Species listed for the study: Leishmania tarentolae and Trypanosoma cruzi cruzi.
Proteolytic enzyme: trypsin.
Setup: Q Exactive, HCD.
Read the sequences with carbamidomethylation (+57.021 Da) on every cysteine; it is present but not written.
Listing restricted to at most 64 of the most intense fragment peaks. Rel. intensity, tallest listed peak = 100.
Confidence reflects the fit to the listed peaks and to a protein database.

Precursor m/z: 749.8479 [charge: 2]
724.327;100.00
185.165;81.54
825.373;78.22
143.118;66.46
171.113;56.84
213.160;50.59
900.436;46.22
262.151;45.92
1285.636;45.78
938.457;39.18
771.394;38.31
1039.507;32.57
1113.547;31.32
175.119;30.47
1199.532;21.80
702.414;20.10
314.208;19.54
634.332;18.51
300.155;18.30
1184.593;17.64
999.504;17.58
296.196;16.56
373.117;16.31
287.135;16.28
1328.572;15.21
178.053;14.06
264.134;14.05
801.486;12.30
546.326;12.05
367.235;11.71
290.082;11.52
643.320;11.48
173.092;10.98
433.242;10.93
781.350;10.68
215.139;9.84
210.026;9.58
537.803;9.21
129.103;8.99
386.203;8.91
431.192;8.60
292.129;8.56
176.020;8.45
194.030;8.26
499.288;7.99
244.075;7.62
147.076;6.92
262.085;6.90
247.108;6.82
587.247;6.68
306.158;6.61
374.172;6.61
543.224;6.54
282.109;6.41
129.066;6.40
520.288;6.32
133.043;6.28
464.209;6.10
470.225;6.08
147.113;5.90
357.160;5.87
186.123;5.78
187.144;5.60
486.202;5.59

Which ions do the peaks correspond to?
724.33 -> y6 | 825.37 -> y7 | 143.12 -> a2 | 171.11 -> b2 | 262.15 -> y2 | 938.46 -> y8 | 1039.51 -> y9 | 175.12 -> y1 | 1199.53 -> y10 | 300.16 -> b3 | 1328.57 -> y11 | 290.08 -> internal-EC | 215.14 -> internal-TI | 244.08 -> internal-CT-H2O | 262.09 -> internal-CT | 543.22 -> b5-H2O | 133.04 -> Imm-C(cam) | 464.21 -> y4 | 187.14 -> internal-TI-CO

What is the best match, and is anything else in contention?
AVECTITPYSDSR
Probability correct: 99%
Probably mixed in: VITANVEHNTLMR/2 at m/z 749.40, with 213.16 -> b2 | 306.16 -> y2 | 314.21 -> b3 | 499.29 -> b5 | 520.29 -> y4 | 634.33 -> y5 | 771.39 -> y6 | 900.44 -> y7 | 999.50 -> y8 | 1113.55 -> y9 | 1285.64 -> y11